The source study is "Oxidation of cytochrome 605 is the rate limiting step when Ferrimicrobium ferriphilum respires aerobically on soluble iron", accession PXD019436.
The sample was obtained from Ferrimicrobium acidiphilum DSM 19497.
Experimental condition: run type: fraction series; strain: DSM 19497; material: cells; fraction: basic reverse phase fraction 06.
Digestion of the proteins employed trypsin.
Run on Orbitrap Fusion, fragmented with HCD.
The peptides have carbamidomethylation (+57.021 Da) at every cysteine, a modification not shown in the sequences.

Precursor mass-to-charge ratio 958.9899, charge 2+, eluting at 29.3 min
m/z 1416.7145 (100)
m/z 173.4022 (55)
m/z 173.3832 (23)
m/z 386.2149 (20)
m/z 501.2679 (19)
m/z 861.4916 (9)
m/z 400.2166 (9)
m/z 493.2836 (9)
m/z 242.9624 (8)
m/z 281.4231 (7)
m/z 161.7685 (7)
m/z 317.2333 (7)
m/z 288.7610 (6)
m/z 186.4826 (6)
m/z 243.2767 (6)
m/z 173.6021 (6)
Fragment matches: y3 = 386.2149 | KDGV internal = 400.2166 | b5 = 501.2679 | b14 = 1416.7145
Best match: TKDGVPATVAAIEYDPNR
Confidence in the match: tentative
Observed mass: 1915.965 Da